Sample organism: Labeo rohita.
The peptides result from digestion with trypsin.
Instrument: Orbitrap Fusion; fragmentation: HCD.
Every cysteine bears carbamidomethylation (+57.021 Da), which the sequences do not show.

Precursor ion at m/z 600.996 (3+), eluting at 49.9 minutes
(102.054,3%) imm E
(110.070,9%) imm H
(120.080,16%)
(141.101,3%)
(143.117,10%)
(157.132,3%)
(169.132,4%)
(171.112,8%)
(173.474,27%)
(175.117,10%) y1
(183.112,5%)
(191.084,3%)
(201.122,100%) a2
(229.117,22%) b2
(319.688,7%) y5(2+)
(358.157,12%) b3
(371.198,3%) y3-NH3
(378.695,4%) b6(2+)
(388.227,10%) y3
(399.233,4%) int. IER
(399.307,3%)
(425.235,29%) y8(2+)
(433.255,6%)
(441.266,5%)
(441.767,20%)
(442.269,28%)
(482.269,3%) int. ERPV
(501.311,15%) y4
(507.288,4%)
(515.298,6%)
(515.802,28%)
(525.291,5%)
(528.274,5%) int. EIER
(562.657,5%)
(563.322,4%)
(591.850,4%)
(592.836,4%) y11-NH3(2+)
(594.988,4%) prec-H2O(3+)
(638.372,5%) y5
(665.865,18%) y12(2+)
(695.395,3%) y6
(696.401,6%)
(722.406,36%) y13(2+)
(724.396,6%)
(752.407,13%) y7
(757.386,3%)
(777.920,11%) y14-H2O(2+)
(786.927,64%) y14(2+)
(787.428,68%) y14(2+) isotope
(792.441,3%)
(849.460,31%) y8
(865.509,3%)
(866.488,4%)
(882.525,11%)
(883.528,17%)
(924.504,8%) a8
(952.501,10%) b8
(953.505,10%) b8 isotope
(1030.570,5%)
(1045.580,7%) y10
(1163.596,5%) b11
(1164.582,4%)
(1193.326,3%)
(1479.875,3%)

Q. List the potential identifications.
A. DLEIERPVPGGHINVR - confident, 99%